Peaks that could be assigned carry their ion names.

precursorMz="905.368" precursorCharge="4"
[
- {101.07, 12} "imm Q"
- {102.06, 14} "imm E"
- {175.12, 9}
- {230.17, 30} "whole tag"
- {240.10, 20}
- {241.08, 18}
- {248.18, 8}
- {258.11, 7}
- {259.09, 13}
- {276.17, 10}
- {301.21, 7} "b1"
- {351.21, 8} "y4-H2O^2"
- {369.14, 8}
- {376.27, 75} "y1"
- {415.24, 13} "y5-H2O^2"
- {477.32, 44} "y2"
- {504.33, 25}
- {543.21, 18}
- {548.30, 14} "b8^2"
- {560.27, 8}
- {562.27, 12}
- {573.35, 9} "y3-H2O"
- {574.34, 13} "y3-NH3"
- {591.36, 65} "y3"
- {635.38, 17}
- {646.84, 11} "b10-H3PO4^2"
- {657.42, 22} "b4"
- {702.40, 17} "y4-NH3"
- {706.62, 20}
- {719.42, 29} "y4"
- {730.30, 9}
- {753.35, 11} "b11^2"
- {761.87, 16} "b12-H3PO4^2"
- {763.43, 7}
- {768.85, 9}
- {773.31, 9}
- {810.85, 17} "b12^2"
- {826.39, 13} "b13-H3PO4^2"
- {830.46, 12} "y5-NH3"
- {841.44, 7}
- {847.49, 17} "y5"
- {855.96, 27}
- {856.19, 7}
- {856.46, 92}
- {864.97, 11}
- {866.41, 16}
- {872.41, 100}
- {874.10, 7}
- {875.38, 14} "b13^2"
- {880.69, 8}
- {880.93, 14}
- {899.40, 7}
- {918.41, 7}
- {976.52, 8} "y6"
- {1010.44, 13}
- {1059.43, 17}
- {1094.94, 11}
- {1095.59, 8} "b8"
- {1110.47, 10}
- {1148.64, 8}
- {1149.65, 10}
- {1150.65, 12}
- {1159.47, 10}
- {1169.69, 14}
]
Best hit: (+229.16)-ALSRPPEDS(+79.97)QDDES(+79.97)DS(+79.97)DAEEEQQNTK(+229.16) (confidence 0.95)
Share of listed intensity explained: 44% | Cleavages seen: 12 of 25 | Organism: Danio rerio | Neutral mass: 3617.443 Da

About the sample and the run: organism=Danio rerio. Sample details: material: liver; extract: IMAC phosphopeptide enrichment; tmt mix: wild type and elovl6 knockout livers. Peptides were produced with trypsin as the protease. The peptide ions were fragmented by HCD; the mass spectrometer was Q Exactive Plus.